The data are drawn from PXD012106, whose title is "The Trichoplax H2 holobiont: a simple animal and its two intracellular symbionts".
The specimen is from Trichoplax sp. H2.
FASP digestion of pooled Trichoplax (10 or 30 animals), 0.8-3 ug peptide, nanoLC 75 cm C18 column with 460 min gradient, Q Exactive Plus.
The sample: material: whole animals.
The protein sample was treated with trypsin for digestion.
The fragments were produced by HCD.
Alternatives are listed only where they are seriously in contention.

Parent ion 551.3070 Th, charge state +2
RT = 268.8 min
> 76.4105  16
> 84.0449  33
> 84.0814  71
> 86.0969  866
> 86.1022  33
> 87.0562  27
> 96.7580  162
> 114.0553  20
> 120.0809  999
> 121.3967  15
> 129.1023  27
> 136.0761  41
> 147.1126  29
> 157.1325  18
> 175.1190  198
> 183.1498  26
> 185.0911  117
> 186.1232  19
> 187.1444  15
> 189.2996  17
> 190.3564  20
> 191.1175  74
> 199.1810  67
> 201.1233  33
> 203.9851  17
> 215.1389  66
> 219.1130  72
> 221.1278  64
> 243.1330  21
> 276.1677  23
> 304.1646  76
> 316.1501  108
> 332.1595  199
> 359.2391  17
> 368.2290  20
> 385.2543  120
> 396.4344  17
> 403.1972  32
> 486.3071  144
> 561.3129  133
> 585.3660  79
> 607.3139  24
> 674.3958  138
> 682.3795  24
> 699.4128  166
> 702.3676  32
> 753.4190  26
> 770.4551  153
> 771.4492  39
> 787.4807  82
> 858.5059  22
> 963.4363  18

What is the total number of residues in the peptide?
10 residues.

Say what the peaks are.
[(175.1190, "y1 +R"), (385.2543, "y3 +PL"), (486.3071, "y4 +T"), (585.3660, "y5 +V"), (699.4128, "y6 +N"), (770.4551, "y7 +A"), (114.0553, "b1 +(+42.01)-A"), (185.0911, "b2 +A"), (332.1595, "b3 +F"), (403.1972, "b4 +A"), (368.2290, "y3-NH3"), (682.3795, "y6-NH3"), (753.4190, "y7-NH3"), (304.1646, "a3"), (191.1175, "int. AF-CO"), (201.1233, "int. VT"), (219.1130, "int. AF"), (86.0969, "immonium L/I"), (87.0562, "immonium N"), (120.0809, "immonium F")]

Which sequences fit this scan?
(+42.01)-AAFANVTPLR, secure, 99%
Probably mixed in: SDILLWVTR (2+), giving y2 276.1677, b3 316.1501, y4 561.3129, y5 674.3958, y6 787.4807